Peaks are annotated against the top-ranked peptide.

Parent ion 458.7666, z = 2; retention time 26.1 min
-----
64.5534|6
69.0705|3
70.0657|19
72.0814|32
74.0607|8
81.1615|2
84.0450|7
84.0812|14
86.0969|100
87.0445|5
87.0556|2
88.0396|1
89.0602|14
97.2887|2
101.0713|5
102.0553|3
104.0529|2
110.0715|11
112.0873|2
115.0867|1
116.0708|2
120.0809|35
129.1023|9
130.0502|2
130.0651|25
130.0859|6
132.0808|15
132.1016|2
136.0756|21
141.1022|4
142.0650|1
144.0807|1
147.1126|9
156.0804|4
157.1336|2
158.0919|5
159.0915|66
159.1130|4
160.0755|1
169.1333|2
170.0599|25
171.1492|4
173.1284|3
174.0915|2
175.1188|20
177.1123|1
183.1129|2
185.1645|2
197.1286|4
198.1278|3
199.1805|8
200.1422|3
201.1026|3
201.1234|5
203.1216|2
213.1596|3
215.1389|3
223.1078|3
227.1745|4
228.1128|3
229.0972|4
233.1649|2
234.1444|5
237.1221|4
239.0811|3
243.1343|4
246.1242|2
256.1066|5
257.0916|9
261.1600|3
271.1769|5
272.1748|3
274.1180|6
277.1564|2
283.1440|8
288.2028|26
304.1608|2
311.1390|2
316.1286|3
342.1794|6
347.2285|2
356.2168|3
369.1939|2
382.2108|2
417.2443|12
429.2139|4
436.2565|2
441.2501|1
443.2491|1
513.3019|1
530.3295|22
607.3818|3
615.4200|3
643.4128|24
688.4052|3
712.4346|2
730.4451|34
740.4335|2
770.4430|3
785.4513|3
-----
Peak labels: 84.0450 [imm. E-H2O]; 86.0969 [imm. L/I]; 102.0553 [imm. E]; 112.0873 [imm. R-NH3]; 158.0919 [y1-NH3]; 159.0915 [imm. W]; 173.1284 [internal SL-CO]; 175.1188 [y1]; 183.1129 [internal SL-H2O]; 199.1805 [internal LL-CO]; 201.1234 [internal SL]; 215.1389 [internal LE-CO]; 227.1745 [internal LL]; 243.1343 [internal LE]; 246.1242 [a2]; 256.1066 [b2-H2O]; 271.1769 [y2-NH3]; 274.1180 [b2]; 288.2028 [y2]; 356.2168 [internal LLE]; 369.1939 [b3-H2O]; 417.2443 [y3]; 443.2491 [internal SLLE]; 513.3019 [y4-NH3]; 530.3295 [y4]; 643.4128 [y5]; 712.4346 [y6-H2O]; 730.4451 [y6]
Matches:
1. WSLLELR	0.99
Modifications: none
Chemical formula: C43H69N11O11
Mass error: +0.9 ppm
Explained intensity: 48%
Bonds covered: 6 of 6
Species: Homo sapiens
Stretches of unproven order: none

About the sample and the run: The sample originates from Homo sapiens. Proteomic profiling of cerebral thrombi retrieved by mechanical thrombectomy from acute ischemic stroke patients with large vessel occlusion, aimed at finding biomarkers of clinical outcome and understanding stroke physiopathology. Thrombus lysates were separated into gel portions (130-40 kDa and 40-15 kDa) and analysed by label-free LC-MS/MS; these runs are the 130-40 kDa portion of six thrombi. Conditions of this sample: material: cerebral thrombus; clinical group: acute ischemic stroke with large vessel occlusion; treatment: mechanical thrombectomy; extract: gel portion 130-40 kDa, in-gel tryptic digest. Proteolytic enzyme: trypsin. Instrument: Q Exactive (fragmentation by HCD).